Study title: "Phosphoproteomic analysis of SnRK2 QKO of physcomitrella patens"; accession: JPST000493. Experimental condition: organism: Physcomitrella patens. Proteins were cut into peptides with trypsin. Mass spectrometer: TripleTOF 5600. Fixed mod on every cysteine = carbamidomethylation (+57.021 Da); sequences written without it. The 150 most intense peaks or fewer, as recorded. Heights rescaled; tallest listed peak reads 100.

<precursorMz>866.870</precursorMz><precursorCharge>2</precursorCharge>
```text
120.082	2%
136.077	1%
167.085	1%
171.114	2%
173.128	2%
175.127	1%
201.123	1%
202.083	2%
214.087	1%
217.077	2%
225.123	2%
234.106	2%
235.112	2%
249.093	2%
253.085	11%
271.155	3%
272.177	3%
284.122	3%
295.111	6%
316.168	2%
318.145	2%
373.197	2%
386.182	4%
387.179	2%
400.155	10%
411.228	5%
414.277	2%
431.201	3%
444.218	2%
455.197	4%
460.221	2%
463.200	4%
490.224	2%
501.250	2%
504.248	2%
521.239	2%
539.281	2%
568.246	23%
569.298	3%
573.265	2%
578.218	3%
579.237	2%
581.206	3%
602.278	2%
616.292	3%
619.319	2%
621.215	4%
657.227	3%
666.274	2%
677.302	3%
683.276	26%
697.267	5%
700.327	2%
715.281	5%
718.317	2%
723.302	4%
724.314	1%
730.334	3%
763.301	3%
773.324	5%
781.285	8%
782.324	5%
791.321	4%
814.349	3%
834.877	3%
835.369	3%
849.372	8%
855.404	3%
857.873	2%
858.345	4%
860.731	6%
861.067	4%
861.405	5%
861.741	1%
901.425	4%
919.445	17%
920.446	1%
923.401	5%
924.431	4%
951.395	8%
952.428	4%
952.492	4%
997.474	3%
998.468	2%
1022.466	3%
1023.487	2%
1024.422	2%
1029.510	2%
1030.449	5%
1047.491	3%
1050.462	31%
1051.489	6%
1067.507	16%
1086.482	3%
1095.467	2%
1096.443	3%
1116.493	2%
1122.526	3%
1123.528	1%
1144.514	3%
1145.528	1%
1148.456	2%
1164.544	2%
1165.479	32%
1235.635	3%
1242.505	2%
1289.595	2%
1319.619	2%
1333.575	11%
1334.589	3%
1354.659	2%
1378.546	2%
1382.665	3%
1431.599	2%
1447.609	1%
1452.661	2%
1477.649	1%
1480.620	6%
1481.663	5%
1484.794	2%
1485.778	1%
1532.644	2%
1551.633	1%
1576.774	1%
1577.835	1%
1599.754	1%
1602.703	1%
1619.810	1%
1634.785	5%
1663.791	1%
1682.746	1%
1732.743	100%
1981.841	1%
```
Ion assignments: 253.085 y2; 400.155 y3; 568.246 y5; 683.276 y6; 782.324 y7; 952.428 y9; 271.155 b2; 386.182 b3; 666.274 b5; 781.285 b6; 951.395 b8; 1050.462 b9; 1165.479 b10; 1333.575 b12; 1480.620 b13; 814.349 b14^2; 504.248 y5-CH4SO; 455.197 b4-H3PO4; 952.492 b9-H3PO4; 1067.507 b10-H3PO4; 1148.456 b10-NH3; 1164.544 b11-H3PO4; 1382.665 b13-H3PO4; 923.401 a8; 1022.466 a9; 1452.661 a13; 857.873 prec-H2O^2; 858.345 prec-NH3^2; 284.122 int. DPA; 316.168 int. PAF; 463.200 int. PAFM[Oxidation]; 120.082 immonium F; 1334.589 b12 13C
Possible peptides:
* RNDS[Phospho]IDGLVDPAFM[Oxidation]S (prob. 0.99)
Modifications: phosphorylation on S4 and oxidation on M14; Matched intensity: 41%; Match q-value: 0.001; Order not fixed by the main ion series: R1-N2, S4-I5, G7-L8, P11-A12